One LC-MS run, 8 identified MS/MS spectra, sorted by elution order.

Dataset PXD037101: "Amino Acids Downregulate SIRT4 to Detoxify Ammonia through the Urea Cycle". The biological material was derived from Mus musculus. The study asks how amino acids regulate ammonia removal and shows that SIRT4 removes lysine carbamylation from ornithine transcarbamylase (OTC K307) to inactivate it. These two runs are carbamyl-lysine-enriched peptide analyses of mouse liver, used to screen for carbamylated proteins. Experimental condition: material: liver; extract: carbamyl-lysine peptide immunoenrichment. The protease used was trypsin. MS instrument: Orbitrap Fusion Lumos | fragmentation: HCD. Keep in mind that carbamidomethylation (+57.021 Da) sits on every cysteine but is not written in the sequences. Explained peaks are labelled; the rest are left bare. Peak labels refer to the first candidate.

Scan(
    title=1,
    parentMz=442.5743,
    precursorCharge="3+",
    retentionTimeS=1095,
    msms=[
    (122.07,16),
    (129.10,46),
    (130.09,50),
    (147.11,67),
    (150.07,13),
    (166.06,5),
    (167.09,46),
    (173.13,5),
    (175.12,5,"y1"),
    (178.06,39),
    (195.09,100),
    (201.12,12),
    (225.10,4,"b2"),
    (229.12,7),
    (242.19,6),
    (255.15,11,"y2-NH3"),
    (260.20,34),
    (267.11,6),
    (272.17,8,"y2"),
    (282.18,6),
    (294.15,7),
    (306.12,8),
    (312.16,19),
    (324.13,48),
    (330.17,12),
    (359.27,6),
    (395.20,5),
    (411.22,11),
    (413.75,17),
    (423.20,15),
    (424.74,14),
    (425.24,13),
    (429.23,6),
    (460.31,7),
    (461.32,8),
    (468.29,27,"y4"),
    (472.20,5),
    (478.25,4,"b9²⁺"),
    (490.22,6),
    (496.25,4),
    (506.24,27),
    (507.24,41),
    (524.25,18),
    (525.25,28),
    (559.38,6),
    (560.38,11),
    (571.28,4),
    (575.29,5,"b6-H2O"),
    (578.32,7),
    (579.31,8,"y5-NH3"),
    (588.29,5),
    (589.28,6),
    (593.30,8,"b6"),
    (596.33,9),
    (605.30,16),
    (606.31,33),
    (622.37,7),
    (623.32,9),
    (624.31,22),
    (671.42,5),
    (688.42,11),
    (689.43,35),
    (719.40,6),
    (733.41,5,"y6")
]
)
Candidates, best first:
- HSSPLAHQPVPR: 90%
Molecular formula: C58H92N20O16
Mass error: +0.8 ppm
Share of listed intensity explained: 8%
Order not shown by the fragments: H1-S2, S3-A6, H7-Q8
Probable second peptide in the scan: GHEVTVLK/2 at m/z 441.76, with y1 147.11, b2 195.09, y2 260.20, b3 324.13, y3 359.27, b4 423.20, y4 460.31, b5 524.25, y5 559.38, b6 623.32, y6 688.42

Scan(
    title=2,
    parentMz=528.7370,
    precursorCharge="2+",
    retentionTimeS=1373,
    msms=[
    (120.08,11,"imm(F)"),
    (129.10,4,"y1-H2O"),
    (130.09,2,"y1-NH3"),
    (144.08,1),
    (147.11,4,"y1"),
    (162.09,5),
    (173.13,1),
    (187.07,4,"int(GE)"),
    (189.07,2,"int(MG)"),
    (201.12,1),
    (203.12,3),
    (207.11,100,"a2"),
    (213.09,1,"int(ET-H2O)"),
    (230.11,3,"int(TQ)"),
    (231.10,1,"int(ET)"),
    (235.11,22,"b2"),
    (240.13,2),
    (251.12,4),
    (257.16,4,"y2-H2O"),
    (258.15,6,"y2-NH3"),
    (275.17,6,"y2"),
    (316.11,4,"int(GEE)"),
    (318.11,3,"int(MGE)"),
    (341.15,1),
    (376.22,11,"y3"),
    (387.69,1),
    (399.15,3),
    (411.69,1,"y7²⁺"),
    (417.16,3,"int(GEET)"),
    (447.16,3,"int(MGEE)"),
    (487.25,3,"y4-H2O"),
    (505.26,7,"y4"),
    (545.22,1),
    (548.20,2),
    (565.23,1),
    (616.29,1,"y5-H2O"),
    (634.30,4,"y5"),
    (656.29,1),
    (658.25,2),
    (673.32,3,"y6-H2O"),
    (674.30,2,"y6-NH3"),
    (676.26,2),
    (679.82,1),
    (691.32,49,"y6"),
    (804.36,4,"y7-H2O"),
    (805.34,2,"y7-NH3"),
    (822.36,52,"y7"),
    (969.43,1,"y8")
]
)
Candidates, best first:
- SFMGEETQK: 99%
Molecular formula: C44H69N11O17S
Mass error: +0.1 ppm
Share of listed intensity explained: 91%
Order not shown by the fragments: none

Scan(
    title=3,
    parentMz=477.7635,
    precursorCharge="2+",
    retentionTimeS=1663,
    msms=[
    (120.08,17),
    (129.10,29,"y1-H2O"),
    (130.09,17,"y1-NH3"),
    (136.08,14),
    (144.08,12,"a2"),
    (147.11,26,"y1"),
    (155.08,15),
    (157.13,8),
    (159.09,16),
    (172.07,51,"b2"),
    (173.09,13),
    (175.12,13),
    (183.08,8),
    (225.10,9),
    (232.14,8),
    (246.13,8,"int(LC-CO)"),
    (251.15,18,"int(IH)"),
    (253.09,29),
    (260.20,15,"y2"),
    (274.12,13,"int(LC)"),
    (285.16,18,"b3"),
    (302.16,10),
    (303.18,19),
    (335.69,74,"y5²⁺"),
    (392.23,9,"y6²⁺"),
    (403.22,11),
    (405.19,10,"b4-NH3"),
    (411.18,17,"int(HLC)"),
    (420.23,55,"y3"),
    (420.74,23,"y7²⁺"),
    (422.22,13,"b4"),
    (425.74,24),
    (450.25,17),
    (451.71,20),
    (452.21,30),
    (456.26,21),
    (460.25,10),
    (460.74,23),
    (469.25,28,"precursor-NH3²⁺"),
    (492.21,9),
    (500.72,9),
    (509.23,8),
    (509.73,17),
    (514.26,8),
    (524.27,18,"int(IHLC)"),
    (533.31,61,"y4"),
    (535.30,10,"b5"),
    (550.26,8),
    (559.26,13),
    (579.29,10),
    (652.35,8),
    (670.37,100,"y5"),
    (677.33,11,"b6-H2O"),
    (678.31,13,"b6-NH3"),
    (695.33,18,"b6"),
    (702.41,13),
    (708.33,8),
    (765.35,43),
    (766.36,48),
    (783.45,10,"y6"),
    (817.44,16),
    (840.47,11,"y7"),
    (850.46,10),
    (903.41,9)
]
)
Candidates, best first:
- NGIHLCLK: 99%
Molecular formula: C41H71N13O11S
Mass error: +0.8 ppm
Share of listed intensity explained: 55%
Order not shown by the fragments: none

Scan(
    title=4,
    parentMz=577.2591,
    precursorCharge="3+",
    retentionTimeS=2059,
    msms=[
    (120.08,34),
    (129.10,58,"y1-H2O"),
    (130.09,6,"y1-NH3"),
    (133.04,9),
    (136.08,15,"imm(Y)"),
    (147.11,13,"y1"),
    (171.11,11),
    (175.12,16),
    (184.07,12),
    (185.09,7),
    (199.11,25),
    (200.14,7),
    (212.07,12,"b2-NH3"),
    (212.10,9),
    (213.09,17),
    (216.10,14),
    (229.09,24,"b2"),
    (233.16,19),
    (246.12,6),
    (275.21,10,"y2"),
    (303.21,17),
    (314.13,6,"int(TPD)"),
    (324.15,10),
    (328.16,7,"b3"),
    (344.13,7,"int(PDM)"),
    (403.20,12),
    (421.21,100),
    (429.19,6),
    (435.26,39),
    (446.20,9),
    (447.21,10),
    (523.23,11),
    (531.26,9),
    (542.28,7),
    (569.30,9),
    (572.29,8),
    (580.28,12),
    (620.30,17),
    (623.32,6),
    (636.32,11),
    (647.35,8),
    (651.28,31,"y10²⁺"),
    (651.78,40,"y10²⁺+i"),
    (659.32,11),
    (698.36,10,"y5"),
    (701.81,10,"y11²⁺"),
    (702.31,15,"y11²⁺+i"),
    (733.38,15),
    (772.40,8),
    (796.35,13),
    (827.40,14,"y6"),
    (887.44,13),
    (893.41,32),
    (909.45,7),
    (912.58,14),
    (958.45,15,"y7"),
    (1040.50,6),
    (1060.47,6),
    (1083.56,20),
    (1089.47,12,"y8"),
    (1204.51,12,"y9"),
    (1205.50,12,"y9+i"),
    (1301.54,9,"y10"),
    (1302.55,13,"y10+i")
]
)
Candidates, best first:
- NNVTPDMMEEMYKK: 99%
Molecular formula: C72H116N18O25S3
Mass error: +1.9 ppm
Share of listed intensity explained: 36%
Order not shown by the fragments: E10-Y12

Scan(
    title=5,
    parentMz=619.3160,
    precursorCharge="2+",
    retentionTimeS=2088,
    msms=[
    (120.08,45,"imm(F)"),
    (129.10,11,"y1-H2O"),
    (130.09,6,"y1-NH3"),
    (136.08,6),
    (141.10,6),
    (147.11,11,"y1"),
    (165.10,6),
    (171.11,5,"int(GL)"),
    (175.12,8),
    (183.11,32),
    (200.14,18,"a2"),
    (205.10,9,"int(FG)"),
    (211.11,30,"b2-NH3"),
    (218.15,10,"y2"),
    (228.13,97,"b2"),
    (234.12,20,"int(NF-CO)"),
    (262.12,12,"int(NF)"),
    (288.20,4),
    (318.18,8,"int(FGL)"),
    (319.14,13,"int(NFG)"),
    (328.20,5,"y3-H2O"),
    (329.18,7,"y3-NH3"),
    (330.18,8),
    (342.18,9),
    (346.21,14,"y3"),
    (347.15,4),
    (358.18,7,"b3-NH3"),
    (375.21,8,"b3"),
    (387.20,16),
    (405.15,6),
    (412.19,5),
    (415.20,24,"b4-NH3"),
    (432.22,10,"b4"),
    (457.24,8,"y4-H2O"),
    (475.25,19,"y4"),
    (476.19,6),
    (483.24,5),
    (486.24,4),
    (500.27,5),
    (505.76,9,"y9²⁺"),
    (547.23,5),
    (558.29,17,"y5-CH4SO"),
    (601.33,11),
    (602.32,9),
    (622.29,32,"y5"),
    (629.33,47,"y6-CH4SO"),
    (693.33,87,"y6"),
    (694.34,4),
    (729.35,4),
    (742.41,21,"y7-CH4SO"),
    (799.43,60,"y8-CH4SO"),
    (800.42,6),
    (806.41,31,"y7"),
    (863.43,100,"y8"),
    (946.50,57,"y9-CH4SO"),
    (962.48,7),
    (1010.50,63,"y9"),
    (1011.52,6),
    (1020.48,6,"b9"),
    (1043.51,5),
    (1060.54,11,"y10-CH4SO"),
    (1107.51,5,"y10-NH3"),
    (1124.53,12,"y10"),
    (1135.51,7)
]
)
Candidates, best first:
- LNFGLAM[Oxidation]EQAK: 99%
Molecular formula: C54H88N14O17S
Mass error: +0.2 ppm
Share of listed intensity explained: 83%
Order not shown by the fragments: none

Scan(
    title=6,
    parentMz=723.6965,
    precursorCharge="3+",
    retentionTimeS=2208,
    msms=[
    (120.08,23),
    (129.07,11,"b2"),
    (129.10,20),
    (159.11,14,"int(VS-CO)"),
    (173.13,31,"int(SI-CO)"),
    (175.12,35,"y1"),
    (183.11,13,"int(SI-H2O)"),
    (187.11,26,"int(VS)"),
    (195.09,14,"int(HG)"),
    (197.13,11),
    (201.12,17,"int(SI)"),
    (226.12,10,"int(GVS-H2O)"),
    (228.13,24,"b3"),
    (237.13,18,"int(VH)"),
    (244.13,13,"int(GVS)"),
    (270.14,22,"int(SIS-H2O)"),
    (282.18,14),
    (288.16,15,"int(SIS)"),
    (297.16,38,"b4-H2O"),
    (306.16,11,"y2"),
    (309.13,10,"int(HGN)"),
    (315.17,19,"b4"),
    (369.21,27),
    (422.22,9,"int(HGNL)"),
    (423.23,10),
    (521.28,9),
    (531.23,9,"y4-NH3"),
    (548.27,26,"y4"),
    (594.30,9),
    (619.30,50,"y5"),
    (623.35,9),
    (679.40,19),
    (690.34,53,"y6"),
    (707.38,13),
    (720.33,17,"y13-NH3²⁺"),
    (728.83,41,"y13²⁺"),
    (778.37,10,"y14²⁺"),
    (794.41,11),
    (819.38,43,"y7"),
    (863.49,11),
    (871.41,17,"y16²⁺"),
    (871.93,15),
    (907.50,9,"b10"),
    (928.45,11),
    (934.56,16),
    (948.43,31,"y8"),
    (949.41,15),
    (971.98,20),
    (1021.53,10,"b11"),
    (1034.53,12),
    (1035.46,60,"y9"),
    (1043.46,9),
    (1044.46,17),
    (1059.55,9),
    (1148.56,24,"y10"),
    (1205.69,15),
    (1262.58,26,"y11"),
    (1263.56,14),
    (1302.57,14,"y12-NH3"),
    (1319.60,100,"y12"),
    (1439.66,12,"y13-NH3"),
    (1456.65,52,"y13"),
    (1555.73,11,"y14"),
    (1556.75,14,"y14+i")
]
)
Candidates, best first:
- AGVSISVVHGNLSEEAANQMR: 99%
Molecular formula: C89H149N29O32S
Mass error: +1.5 ppm
Share of listed intensity explained: 74%
Order not shown by the fragments: A1-G2, S6-V7, N18-Q19

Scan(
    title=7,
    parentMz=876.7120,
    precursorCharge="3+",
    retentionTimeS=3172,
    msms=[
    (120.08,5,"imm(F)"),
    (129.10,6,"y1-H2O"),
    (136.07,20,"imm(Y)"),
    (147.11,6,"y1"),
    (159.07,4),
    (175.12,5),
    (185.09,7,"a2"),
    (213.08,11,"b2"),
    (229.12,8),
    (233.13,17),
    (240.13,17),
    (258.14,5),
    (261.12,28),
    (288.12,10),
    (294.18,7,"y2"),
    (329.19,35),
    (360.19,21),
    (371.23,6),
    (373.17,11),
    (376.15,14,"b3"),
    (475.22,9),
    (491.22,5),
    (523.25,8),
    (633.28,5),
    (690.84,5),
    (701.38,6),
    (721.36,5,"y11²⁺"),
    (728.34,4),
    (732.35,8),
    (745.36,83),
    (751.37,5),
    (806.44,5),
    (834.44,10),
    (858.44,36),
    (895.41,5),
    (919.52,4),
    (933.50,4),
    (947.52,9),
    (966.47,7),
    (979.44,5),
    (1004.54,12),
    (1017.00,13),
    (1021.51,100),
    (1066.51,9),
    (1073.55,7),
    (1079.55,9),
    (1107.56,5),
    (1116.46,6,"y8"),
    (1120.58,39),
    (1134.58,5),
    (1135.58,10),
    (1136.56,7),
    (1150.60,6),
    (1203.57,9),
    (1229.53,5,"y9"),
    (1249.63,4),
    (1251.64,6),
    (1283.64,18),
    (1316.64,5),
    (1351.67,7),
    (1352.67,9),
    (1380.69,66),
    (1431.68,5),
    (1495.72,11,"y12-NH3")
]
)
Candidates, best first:
- DPYEACDGAHALVICTEWDMFK: 90%
Molecular formula: C115H166N28O37S3
Mass error: +0.4 ppm
Share of listed intensity explained: 12%
Order not shown by the fragments: D1-P2, E4-A11, L12-V13, C15-M20
Probable second peptide in the scan: GSIDPYVYLPFGNGPR/2 at m/z 876.44, with y1 175.12, b3 258.14, y3 329.19, b6 633.28, b7 732.35, b8 895.41

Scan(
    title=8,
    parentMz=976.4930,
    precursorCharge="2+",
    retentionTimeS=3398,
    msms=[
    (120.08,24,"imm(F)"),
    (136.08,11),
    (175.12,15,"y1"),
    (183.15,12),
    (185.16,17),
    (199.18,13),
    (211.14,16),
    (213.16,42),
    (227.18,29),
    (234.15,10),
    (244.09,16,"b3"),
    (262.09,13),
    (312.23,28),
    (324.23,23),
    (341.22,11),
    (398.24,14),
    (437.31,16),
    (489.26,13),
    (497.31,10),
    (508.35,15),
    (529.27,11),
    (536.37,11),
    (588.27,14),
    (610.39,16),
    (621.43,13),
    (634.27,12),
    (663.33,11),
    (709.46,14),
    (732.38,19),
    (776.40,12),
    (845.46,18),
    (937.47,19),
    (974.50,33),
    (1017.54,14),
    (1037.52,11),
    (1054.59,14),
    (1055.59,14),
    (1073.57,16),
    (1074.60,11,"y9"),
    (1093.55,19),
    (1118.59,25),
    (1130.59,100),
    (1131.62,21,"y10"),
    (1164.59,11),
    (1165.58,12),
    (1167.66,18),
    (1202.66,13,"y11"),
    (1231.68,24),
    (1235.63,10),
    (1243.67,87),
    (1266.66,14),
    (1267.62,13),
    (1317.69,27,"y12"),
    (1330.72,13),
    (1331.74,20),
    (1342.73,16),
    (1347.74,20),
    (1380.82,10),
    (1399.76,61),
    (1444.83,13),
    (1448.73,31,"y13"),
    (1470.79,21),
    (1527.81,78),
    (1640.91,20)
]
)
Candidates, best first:
- DGAFLMDAGSLLMLWVGR: 90%
Molecular formula: C88H138N22O24S2
Mass error: +1.0 ppm
Share of listed intensity explained: 12%
Order not shown by the fragments: D1-A3, F4-L5, S10-G17